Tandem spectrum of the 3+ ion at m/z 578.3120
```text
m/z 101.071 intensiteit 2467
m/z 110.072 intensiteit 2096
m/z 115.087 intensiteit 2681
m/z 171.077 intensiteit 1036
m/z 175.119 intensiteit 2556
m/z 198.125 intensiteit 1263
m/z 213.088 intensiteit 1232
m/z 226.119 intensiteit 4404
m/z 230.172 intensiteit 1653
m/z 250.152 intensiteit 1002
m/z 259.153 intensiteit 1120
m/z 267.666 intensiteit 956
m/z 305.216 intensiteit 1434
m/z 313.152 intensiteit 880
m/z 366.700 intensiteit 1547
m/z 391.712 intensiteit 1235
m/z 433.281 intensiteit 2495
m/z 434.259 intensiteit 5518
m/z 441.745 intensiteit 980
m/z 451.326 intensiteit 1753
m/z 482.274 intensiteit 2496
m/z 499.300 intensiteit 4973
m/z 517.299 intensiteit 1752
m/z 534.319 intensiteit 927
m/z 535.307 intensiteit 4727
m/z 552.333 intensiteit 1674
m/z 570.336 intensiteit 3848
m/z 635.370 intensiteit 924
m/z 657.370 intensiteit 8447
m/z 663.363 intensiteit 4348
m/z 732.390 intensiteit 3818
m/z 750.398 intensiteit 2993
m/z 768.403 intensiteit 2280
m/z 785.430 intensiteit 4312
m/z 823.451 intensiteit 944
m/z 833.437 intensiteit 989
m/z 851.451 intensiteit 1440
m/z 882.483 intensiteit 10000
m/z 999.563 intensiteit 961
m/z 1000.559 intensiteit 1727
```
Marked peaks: y1 (175.119); y4 (499.300); y4++ (250.152); y5 (570.336); y6 (657.370); y7 (785.430); y8 (882.483); y8++ (441.745); b1 (434.259); b2 (535.307); b3 (663.363); b4 (750.398); b5 (851.451); y4-NH3 (482.274); y7-NH3 (768.403); b2-H2O (517.299); b4-H2O (732.390); b5-H2O (833.437); a3 (635.370); a5 (823.451); int(PQ-CO) (198.125); int(PQ) (226.119); int(PQS) (313.152); Q immonium (101.071); whole tag (305.216)
Rank 1: [TMTpro]-ETQSTPQSAPQVR (prob. 99%)
PTMs: a TMTpro tag on the N-terminus
Error: +3.8 ppm
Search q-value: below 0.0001
Precursor neutral mass: 1731.914 Da
Stretches of unproven order: P10-V12

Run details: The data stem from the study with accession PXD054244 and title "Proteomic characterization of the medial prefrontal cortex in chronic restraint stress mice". Source organism: Mus musculus. Recorded for this sample: material: medial prefrontal cortex. Digested with trypsin. Instrument of acquisition: Orbitrap Fusion Lumos.